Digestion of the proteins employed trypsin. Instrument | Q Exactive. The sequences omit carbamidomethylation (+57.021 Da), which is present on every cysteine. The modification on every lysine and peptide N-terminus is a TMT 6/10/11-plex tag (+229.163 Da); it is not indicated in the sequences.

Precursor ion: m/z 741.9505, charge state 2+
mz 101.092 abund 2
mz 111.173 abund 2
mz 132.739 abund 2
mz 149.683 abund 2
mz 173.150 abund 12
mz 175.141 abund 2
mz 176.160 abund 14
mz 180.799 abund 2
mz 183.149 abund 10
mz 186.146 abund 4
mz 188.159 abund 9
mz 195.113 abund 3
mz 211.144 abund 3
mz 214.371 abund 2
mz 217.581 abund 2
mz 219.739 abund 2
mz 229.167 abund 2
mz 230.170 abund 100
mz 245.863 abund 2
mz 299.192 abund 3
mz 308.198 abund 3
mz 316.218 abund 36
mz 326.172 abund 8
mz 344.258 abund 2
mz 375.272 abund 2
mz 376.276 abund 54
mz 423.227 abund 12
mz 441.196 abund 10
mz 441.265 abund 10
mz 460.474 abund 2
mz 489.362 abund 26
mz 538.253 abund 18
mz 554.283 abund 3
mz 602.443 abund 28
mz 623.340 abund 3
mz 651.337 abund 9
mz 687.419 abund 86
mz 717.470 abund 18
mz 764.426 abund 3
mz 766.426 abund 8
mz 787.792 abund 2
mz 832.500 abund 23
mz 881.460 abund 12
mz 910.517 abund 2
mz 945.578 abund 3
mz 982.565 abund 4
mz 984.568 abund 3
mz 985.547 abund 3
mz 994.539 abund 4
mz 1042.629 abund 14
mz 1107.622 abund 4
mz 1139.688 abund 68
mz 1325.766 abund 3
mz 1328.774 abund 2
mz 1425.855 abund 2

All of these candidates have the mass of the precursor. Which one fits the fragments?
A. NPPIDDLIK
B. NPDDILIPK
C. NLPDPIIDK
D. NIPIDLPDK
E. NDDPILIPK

Select A (NPPIDDLIK). Compare the matched b and y ions: 13 for A, 5 for B, 5 for C, 3 for D and 3 for E.

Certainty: near certain
Peaks accounted for:
mz,ion
376.276,y1+
489.362,y2+
602.443,y3+
717.470,y4+
832.500,y5+
945.578,y6+
1042.629,y7+
1139.688,y8+
441.265,b2+
766.426,b5+
881.460,b6+
994.539,b7+
1107.622,b8+
316.218,a1+
183.149,PI-CO internal
195.113,PP internal
211.144,PI internal
308.198,PPI internal
326.172,PID internal
441.196,PIDD internal
538.253,PPIDD internal
554.283,PIDDL internal
651.337,PPIDDL internal
230.170,whole tag